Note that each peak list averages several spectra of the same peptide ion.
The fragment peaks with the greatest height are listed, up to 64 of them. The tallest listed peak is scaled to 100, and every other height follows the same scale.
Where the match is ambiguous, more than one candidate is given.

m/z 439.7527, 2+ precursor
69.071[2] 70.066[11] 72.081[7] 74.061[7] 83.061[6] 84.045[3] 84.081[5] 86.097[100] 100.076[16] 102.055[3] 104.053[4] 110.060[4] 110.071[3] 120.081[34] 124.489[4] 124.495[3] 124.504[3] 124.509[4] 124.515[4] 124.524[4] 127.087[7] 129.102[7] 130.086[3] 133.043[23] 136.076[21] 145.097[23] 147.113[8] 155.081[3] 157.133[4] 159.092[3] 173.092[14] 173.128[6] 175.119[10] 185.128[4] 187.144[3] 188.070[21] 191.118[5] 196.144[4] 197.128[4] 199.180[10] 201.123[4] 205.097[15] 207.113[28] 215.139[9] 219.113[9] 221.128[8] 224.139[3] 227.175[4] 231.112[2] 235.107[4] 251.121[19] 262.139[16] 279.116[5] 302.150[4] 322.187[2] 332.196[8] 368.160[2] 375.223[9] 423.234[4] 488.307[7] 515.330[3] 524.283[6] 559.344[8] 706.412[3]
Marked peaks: {"y1": 147.113, "y2": 262.139, "y3": 375.223, "y4": 488.307, "y5": 559.344, "y6": 706.412, "b2": 173.092, "y1-H2O": 129.102, "y1-NH3": 130.086, "b2-H2O": 155.081, "b3-H2O": 302.150, "a2": 145.097, "int(FAL)": 332.196, "immonium T": 74.061, "immonium K-NH3": 84.081, "immonium L/I": 86.097, "immonium F": 120.081}
Candidate: ATFALIDK
Confidence in the match: 0.99
PTMs: none; Elemental formula: C41H67N9O12; Share of listed intensity explained: 43%; Bonds covered: 6 of 7; Source protein: Uncharacterized protein YjiN (yjiN, P39385); Position in protein: 264-271; Residues whose order the peaks leave open: A1-T2

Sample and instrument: This one is from Escherichia coli. Spectra were acquired by HCD fragmentation.